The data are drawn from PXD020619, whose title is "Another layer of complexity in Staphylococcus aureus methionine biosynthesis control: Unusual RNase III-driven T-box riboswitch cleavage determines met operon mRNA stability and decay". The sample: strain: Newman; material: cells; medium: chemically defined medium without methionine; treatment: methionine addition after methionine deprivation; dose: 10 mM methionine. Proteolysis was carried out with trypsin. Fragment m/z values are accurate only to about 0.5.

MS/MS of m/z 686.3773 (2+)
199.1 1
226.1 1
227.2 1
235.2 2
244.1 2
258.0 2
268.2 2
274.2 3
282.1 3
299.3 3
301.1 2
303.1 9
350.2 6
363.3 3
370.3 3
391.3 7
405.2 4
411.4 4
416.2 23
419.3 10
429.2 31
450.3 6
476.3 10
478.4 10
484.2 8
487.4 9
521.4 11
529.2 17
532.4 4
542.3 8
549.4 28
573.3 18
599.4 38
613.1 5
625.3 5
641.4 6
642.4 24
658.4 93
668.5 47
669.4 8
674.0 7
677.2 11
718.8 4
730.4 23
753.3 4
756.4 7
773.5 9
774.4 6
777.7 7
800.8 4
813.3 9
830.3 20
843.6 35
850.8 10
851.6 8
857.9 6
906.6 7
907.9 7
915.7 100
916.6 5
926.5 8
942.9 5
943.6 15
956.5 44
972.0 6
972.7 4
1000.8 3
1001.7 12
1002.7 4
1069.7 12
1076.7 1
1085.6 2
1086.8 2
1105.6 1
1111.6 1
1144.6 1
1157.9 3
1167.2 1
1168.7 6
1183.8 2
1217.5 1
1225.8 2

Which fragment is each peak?
429.2 = y5, 542.3 = y6, 599.4 = y7, 730.4 = y8, 843.6 = y9, 956.5 = y10, 1069.7 = y11, 303.1 = b2, 416.2 = b3, 529.2 = b4, 642.4 = b5, 773.5 = b6, 830.3 = b7, 943.6 = b8, 1168.7 = b11, 625.3 = b5-NH3, 756.4 = b6-NH3, 813.3 = b7-NH3, 926.5 = b8-NH3, 677.2 = precursor-H2O++, 774.4 = b6 13C

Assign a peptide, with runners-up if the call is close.
1. [+57.0215]-MNIILMGLPGAGK (0.85)

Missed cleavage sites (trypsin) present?
Count: 0.

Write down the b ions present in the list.
b2, b3, b4, b5, b6, b7, b8 and b11.

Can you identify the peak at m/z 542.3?
You are looking at y6 at m/z 542.3, which corresponds to the last 6 residues (LPGAGK), charge 1+.

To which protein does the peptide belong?
Adenylate kinase (adk, P65201), residues 1 to 13.